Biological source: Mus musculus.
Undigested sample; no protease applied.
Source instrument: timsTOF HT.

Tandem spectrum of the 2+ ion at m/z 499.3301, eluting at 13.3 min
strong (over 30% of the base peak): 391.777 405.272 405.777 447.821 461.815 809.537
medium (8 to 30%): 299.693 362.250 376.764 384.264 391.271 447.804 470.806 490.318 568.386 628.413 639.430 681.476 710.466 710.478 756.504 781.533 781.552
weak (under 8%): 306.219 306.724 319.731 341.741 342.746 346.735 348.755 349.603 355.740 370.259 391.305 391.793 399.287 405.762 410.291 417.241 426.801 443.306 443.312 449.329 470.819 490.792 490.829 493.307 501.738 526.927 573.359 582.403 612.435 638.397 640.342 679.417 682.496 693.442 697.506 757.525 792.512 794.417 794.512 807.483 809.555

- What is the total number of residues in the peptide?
  9 residues long.

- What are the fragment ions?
  - 346.735: b6-H2O++
- 355.740: b6++
- 405.272: b7++
- 405.777: b7++ isotope
- 461.815: b8++
- 490.318: precursor-H2O++
- 628.413: y6
- 639.430: b5
- 693.442: b6-NH3
- 710.466: b6
- 756.504: y7
- 792.512: b7-NH3
- 809.537: b7

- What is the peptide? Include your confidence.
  {"(+42.01)-AKKRIAVIG": "secure, 99%"}

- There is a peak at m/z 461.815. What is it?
  It is b8++ at m/z 461.815: the first 8 residues (AKKRIAVI), charge 2+.

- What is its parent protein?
  Flavin-containing monooxygenase 5 (Fmo5, P97872), residues 2 to 10.